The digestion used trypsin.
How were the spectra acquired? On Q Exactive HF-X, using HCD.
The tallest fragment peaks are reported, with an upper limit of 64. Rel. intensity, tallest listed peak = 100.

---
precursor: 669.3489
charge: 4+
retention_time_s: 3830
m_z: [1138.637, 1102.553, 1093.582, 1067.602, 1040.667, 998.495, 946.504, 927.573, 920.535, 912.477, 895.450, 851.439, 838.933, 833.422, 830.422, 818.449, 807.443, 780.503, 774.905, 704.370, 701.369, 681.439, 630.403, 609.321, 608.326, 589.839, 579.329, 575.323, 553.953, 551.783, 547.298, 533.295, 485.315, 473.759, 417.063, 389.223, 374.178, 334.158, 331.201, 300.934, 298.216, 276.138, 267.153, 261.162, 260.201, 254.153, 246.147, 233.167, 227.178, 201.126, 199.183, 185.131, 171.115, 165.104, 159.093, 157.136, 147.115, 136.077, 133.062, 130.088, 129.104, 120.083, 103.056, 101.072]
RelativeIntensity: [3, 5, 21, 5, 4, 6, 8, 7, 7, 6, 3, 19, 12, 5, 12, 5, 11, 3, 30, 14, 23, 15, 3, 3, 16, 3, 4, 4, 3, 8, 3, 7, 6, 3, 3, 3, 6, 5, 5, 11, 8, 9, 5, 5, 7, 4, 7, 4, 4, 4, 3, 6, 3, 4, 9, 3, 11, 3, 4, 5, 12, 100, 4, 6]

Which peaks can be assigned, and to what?
* 101.072 = Imm-Q
* 120.083 = Imm-F
* 129.104 = y1-H2O
* 130.088 = y1-NH3
* 147.115 = y1
* 159.093 = Imm-W
* 260.201 = y2
* 276.138 = internal-FQ
* 331.201 = b3
* 334.158 = internal-FW
* 374.178 = internal-PFE
* 551.783 = y9 2+
* 575.323 = b5
* 608.326 = y10 2+
* 630.403 = y5
* 701.369 = y11 2+
* 704.370 = b6
* 774.905 = y12 2+
* 830.422 = y13-NH3 2+
* 833.422 = b7-H2O
* 838.933 = y13 2+
* 851.439 = b7
* 912.477 = y14 2+
* 1102.553 = y9

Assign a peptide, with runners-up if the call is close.
KTTPFEFFQFWLNQDDRDVIK 0.99

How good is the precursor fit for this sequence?
A theoretical m/z of 669.3380 puts the error at +16.3 ppm.

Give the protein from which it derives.
Tyrosine--tRNA ligase (tyrS, A0AAW9JQI6, Carnobacterium maltaromaticum), residues 245 to 265.

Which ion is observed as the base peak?
Ion Imm-F is the peak at m/z 120.083: the immonium ion of phenylalanine.

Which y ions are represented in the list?
y1, y2, y5, y9, y10, y11, y12, y13 and y14.